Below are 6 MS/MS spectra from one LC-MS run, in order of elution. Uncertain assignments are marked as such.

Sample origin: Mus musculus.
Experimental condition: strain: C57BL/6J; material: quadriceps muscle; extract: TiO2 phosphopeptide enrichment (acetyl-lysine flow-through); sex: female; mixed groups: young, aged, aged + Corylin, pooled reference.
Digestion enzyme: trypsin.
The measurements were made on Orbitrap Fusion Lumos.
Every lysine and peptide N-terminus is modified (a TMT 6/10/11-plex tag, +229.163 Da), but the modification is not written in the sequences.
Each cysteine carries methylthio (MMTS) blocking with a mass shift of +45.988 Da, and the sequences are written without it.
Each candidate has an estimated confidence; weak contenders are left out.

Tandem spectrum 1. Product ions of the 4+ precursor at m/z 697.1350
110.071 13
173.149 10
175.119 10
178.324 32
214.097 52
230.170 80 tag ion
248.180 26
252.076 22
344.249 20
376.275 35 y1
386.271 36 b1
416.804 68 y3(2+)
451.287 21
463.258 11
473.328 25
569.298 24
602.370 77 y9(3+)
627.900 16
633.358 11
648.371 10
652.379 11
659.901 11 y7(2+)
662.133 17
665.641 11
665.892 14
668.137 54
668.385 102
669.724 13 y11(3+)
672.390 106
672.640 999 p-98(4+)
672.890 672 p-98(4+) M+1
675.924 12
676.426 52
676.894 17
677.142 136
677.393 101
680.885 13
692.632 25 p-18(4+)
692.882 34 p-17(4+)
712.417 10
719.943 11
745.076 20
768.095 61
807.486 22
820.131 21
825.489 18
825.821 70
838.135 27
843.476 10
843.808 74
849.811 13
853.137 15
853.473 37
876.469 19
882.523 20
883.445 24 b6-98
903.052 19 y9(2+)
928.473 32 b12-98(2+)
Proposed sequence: RPS[Phospho]ESDKEEELDKVK [45%]; else RPSES[Phospho]DKEEELDKVK [45%]
The peaks do not settle the modification site.
Protein match: A-kinase anchor protein 12 (Akap12, Q9WTQ5); Residues: 611-625; Taxon: Mus musculus

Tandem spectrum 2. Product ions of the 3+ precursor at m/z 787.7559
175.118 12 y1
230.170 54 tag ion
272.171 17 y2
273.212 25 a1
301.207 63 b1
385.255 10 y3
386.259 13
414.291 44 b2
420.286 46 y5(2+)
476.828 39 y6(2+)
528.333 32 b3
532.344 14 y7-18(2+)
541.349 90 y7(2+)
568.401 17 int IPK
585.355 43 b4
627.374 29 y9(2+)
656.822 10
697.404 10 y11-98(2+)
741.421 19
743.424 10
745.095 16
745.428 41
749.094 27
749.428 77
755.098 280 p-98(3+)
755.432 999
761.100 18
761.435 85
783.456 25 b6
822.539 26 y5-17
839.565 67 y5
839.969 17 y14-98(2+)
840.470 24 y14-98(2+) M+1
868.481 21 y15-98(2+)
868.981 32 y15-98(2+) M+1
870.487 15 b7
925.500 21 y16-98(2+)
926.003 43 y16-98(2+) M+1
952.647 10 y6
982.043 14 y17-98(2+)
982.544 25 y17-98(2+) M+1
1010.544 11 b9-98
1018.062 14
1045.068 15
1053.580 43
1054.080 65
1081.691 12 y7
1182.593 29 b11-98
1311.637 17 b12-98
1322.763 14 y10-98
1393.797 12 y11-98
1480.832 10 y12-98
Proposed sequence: AINGPTSAS[Phospho]GDEIPKLPR [99%]
Modifications: phosphorylation on S9; Share of listed intensity explained: 47%; Bond coverage: 13 of 17; Protein match: RNA-binding protein FXR1 (Fxr1, Q61584); Residues: 635-652; Taxon: Mus musculus

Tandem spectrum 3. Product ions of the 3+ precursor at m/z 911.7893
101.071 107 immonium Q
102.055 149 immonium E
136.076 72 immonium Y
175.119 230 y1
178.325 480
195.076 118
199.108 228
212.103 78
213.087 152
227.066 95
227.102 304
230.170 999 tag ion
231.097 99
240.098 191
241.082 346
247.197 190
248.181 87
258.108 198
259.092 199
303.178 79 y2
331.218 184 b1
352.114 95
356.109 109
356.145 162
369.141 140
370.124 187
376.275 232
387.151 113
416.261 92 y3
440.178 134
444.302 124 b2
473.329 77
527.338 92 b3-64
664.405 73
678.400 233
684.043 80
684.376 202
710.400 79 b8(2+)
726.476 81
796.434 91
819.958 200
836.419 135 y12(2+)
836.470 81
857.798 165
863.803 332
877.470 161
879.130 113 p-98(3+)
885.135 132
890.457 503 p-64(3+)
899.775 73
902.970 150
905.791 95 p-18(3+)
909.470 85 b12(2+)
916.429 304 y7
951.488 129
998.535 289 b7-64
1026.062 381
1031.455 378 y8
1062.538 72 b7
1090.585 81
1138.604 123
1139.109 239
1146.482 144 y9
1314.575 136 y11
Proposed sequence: TLM[Oxidation]LNEDKPADDY[Phospho]SAVLQR [99%]
Modifications: oxidation on M3 and phosphorylation on Y13; Share of listed intensity explained: 39%; Bond coverage: 10 of 18; Protein match: Sarcalumenin (Srl, Q7TQ48); Residues: 40-58; Taxon: Mus musculus

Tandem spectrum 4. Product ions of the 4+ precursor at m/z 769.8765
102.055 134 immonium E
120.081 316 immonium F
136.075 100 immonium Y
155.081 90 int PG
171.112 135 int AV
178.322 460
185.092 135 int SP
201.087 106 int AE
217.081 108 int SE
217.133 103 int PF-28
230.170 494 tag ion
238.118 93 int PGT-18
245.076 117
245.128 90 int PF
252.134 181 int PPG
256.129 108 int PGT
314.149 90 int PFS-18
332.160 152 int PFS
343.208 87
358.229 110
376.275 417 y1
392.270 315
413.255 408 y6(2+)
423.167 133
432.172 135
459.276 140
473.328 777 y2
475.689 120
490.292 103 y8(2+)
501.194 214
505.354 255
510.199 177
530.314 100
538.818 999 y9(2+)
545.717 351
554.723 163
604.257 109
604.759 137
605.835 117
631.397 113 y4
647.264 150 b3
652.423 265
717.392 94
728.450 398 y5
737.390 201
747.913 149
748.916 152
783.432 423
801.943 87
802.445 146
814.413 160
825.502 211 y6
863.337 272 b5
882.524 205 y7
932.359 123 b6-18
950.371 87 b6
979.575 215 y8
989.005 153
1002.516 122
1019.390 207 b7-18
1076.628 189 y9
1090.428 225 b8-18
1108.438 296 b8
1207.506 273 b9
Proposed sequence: SSY[Phospho]SESSAVVAEYPFSPPGPPGTPK [99%]
Modifications: phosphorylation on Y3; Share of listed intensity explained: 61%; Bond coverage: 13 of 24; Protein match: Titin (Ttn, A2ASS6); Residues: 27359-27383; Taxon: Mus musculus

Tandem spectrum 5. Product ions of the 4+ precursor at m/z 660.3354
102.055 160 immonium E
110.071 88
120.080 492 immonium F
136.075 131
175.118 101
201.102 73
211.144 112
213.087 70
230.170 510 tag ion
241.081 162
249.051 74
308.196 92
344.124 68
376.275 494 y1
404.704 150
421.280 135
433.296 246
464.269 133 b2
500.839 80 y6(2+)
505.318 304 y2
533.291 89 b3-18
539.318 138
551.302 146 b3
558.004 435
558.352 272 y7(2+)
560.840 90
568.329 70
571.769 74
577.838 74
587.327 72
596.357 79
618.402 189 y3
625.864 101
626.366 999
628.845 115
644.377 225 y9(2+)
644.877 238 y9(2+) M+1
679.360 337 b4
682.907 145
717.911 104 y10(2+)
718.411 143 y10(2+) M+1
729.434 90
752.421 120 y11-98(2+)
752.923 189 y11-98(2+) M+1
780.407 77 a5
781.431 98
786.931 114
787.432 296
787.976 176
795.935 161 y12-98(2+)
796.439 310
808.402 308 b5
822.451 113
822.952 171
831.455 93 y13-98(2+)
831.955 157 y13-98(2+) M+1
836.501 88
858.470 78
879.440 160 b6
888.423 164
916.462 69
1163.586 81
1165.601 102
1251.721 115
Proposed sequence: FSSQEAASS[Phospho]FGDDRLLIEK [85%]; else FSSQEAAS[Phospho]SFGDDRLLIEK [10%]
The peaks do not settle the modification site.
Modifications: phosphorylation on S9; Share of listed intensity explained: 47%; Bond coverage: 12 of 18; Protein match: Propionyl-CoA carboxylase alpha chain, mitochondrial (Pcca, Q91ZA3); Residues: 240-258; Taxon: Mus musculus

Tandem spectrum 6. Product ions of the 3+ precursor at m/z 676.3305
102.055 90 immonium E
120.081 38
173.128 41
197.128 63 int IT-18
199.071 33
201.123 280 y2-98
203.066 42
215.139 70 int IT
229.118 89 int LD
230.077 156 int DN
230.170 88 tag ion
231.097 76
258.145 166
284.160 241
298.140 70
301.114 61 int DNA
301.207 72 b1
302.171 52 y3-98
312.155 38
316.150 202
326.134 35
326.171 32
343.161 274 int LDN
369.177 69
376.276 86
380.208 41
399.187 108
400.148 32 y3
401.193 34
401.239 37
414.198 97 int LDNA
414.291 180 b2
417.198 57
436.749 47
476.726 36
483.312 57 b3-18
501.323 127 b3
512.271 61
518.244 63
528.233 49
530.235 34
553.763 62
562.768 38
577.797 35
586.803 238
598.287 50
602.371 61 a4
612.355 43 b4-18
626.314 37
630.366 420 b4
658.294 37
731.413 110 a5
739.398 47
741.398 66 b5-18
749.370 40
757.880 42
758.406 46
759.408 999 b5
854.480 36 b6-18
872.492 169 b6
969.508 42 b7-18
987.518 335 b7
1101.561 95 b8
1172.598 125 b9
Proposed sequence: AISEELDNALNDITS[Phospho]L [85%]; else AISEELDNALNDIT[Phospho]SL [10%]
The peaks do not settle the modification site.
Modifications: phosphorylation on S15; Share of listed intensity explained: 64%; Bond coverage: 10 of 15; Protein match: Tropomyosin beta chain (Tpm2, P58774); Residues: 269-284; Taxon: Mus musculus